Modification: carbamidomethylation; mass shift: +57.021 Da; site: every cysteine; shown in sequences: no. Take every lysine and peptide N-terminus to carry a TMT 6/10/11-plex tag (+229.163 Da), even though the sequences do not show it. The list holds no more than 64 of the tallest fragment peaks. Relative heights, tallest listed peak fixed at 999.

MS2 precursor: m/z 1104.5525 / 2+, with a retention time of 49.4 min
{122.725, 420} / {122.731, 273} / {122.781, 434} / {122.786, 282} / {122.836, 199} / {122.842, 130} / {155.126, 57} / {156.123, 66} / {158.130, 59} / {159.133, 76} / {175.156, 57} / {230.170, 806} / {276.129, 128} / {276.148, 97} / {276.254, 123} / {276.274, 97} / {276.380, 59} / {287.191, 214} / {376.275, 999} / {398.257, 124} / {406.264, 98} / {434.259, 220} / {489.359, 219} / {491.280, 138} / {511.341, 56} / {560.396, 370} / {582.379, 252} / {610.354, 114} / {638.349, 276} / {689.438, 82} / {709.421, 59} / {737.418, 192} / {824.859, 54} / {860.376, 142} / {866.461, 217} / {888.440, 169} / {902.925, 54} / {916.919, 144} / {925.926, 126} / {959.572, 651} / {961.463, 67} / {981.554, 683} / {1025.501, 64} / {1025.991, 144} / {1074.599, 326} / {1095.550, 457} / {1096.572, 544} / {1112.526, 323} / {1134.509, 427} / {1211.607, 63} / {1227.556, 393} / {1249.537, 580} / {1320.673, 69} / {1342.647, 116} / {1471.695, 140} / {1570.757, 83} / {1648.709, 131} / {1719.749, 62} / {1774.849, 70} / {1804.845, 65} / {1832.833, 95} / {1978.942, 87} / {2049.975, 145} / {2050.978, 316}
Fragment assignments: 376.275 = y1 +K, 489.359 = y2 +I, 560.396 = y3 +A, 981.554 = y8, 1096.572 = y9 +D, 1211.607 = y10 +D, 1342.647 = y11 +M, 1471.695 = y12 +E, 1570.757 = y13 +V, 1774.849 = y15 +GF, 961.463 = y16^2 +F, 287.191 = b1 +G, 434.259 = b2 +F, 491.280 = b3 +G, 638.349 = b4 +F, 737.418 = b5 +V, 866.461 = b6 +E, 1112.526 = b8 +MD, 1227.556 = b9 +D, 1648.709 = b14, 1719.749 = b15 +A, 1832.833 = b16 +I, 406.264 = a2, 610.354 = a4, 709.421 = a5, 1804.845 = a16, 1095.550 = prec-H2O^2, 230.170 = intact tag
Leading candidate: GFGFVEMDDAGAAEAIK + a sodium ion in place of a proton (+21.982 Da) (site open)
Conf.: fairly confident
Protein match: RNA-binding protein (DQK91_13565, A0A6P1ZFQ6) | Species: Oceanidesulfovibrio marinus

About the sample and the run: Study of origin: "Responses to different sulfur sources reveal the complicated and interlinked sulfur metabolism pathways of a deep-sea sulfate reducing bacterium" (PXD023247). The biological material was derived from Oceanidesulfovibrio marinus. Experimental condition: run type: fraction series; strain: CS1; material: cells. Digestion enzyme: trypsin. Setup: Q Exactive Plus, HCD.